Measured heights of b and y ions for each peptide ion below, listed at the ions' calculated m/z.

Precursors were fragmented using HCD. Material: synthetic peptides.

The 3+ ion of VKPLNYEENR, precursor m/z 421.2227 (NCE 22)
175.119 Th / 12 [y1]
228.171 Th / 21 [b2]
276.679 Th / 8 [b5++]
289.162 Th / 20 [y2]
355.659 Th / 31 [y5++]
358.211 Th / 6 [b6++]
418.204 Th / 100 [y3]
438.307 Th / 7 [b4]
517.749 Th / 73 [y8++]
544.275 Th / 7 [b9++]
547.247 Th / 69 [y4]
552.350 Th / 21 [b5]
581.796 Th / 62 [y9++]
710.310 Th / 32 [y5]

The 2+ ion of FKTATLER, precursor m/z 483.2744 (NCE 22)
175.119 Th / 4 [y1]
276.171 Th / 71 [b2]
304.162 Th / 1 [y2]
345.693 Th / 1 [y6++]
377.218 Th / 8 [b3]
409.740 Th / 22 [y7++]
417.246 Th / 3 [y3]
448.255 Th / 3 [b4]
518.293 Th / 9 [y4]
549.303 Th / 1 [b5]
589.330 Th / 19 [y5]
662.387 Th / 1 [b6]
690.378 Th / 100 [y6]
791.430 Th / 1 [b7]

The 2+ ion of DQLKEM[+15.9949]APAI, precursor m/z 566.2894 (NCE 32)
132.102 Th / 26 [y1]
203.139 Th / 10 [y2]
244.093 Th / 84 [b2]
300.192 Th / 100 [y3]
307.661 Th / 1 [b5++]
357.177 Th / 16 [b3]
371.229 Th / 10 [y4]
381.179 Th / 15 [b6++]
416.697 Th / 21 [b7++]
465.223 Th / 16 [b8++]
485.272 Th / 3 [b4]
500.742 Th / 3 [b9++]
518.264 Th / 4 [y5]
614.314 Th / 7 [b5]
647.307 Th / 1 [y6]
761.350 Th / 11 [b6]
775.402 Th / 12 [y7]
832.387 Th / 61 [b7]
888.486 Th / 11 [y8]
929.440 Th / 1 [b8]
1000.477 Th / 12 [b9]

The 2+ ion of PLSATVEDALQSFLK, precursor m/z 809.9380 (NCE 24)
147.113 Th / 12 [y1]
211.144 Th / 67 [b2]
260.197 Th / 14 [y2]
298.176 Th / 38 [b3]
369.213 Th / 43 [b4]
407.265 Th / 11 [y3]
470.261 Th / 34 [b5]
494.297 Th / 25 [y4]
569.329 Th / 36 [b6]
622.356 Th / 25 [y5]
625.835 Th / 4 [y11++]
661.354 Th / 5 [y12++]
698.372 Th / 22 [b7]
704.870 Th / 7 [y13++]
735.440 Th / 15 [y6]
761.412 Th / 8 [y14++]
806.477 Th / 23 [y7]
813.399 Th / 18 [b8]
884.436 Th / 9 [b9]
921.504 Th / 46 [y8]
997.520 Th / 10 [b10]
1050.547 Th / 100 [y9]
1125.579 Th / 11 [b11]
1149.615 Th / 61 [y10]
1212.611 Th / 5 [b12]
1250.663 Th / 62 [y11]
1321.700 Th / 27 [y12]
1408.732 Th / 97 [y13]
1521.816 Th / 7 [y14]

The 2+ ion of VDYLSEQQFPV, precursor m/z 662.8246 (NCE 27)
118.086 Th / 1 [y1]
215.103 Th / 3 [b2]
215.139 Th / 100 [y2]
362.207 Th / 11 [y3]
378.166 Th / 14 [b3]
491.250 Th / 4 [b4]
578.282 Th / 1 [b5]
618.325 Th / 2 [y5]
707.325 Th / 2 [b6]
835.383 Th / 4 [b7]
963.442 Th / 10 [b8]
1110.510 Th / 11 [b9]

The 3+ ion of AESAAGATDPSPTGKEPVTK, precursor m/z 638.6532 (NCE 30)
147.113 Th / 7 [y1]
201.087 Th / 55 [b2]
248.160 Th / 15 [y2]
288.119 Th / 23 [b3]
347.229 Th / 1 [y3]
359.156 Th / 10 [b4]
430.193 Th / 8 [b5]
430.248 Th / 1 [y8++]
444.282 Th / 20 [y4]
478.774 Th / 24 [y9++]
487.215 Th / 5 [b6]
522.290 Th / 4 [y10++]
558.252 Th / 2 [b7]
570.817 Th / 84 [y11++]
573.324 Th / 3 [y5]
628.330 Th / 13 [y12++]
678.854 Th / 27 [y13++]
701.419 Th / 1 [y6]
714.372 Th / 17 [y14++]
742.883 Th / 100 [y15++]
758.441 Th / 4 [y7]
774.326 Th / 1 [b9]
778.402 Th / 72 [y16++]
784.365 Th / 1 [b17++]
813.920 Th / 21 [y17++]
857.436 Th / 57 [y18++]
859.488 Th / 3 [y8]
921.958 Th / 1 [y19++]
956.541 Th / 16 [y9]
1043.573 Th / 4 [y10]
1140.626 Th / 28 [y11]
1255.653 Th / 4 [y12]
1356.701 Th / 2 [y13]

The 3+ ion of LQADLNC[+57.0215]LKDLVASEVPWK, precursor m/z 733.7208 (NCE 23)
147.113 Th / 1 [y1]
242.150 Th / 34 [b2]
313.187 Th / 5 [b3]
428.214 Th / 2 [b4]
430.245 Th / 16 [y3]
458.250 Th / 3 [y8++]
529.313 Th / 7 [y4]
541.298 Th / 2 [b5]
572.306 Th / 1 [y10++]
586.292 Th / 14 [b10++]
636.353 Th / 1 [y11++]
642.834 Th / 19 [b11++]
655.341 Th / 2 [b6]
658.356 Th / 7 [y5]
692.369 Th / 20 [b12++]
727.887 Th / 10 [b13++]
745.388 Th / 18 [y6]
771.403 Th / 3 [b14++]
816.425 Th / 42 [y7]
829.932 Th / 8 [y14++]
835.925 Th / 5 [b15++]
885.459 Th / 9 [b16++]
886.474 Th / 10 [y15++]
915.493 Th / 18 [y8]
928.456 Th / 3 [b8]
943.988 Th / 13 [y16++]
979.506 Th / 100 [y17++]
1043.536 Th / 4 [y18++]
1143.604 Th / 4 [y10]
1284.662 Th / 1 [b11]

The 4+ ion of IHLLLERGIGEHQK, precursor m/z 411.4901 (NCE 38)
147.113 Th / 21 [y1]
181.096 Th / 2 [y4+++]
206.619 Th / 6 [y3++]
251.150 Th / 100 [b2]
271.140 Th / 3 [y4++]
275.171 Th / 9 [y2]
364.234 Th / 33 [b3]
411.243 Th / 7 [b11+++]
412.230 Th / 14 [y3]
462.754 Th / 3 [y8++]
466.787 Th / 3 [b8++]
477.318 Th / 6 [b4]
527.275 Th / 7 [y9++]
541.273 Th / 2 [y4]
583.817 Th / 23 [y10++]
598.294 Th / 8 [y5]
640.359 Th / 19 [y11++]
696.902 Th / 2 [y12++]
768.400 Th / 4 [y7]

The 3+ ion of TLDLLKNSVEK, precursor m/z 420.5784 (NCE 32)
147.113 Th / 65 [y1]
215.139 Th / 39 [b2]
276.155 Th / 43 [y2]
330.166 Th / 31 [b3]
352.701 Th / 16 [y6++]
375.224 Th / 12 [y3]
409.243 Th / 42 [y7++]
443.250 Th / 10 [b4]
443.256 Th / 10 [b8++]
462.256 Th / 28 [y4]
465.785 Th / 42 [y8++]
523.298 Th / 93 [y9++]
556.334 Th / 4 [b5]
576.299 Th / 85 [y5]
579.840 Th / 33 [y10++]
704.394 Th / 100 [y6]
798.472 Th / 1 [b7]
817.478 Th / 61 [y7]
885.504 Th / 1 [b8]
930.562 Th / 6 [y8]
1045.589 Th / 4 [y9]